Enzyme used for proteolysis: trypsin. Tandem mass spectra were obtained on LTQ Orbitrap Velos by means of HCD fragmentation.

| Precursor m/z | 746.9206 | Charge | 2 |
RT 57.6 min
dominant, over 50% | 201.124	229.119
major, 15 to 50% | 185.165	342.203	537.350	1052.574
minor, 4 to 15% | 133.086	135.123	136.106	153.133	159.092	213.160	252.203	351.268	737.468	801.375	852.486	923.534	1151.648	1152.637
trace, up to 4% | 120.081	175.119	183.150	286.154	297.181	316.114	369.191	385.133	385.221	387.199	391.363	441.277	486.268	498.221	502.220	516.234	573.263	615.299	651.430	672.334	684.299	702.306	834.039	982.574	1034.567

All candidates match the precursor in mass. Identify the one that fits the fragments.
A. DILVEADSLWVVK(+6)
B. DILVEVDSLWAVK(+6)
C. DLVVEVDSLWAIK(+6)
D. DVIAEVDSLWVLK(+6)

The answer is A, DILVEADSLWVVK(+6).

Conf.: very strong
Peak labels: 135.123 y1-H2O | 136.106 y1-NH3 | 153.133 y1 | 159.092 Imm-W | 185.165 int. LV-CO | 201.124 a2 | 213.160 int. LV | 229.119 b2 | 252.203 y2 | 286.154 int. WV | 316.114 int. EAD | 342.203 b3 | 351.268 y3 | 385.221 int. WVV | 441.277 b4 | 537.350 y4 | 737.468 y6 | 852.486 y7 | 923.534 y8 | 1034.567 y9-H2O | 1052.574 y9 | 1151.648 y10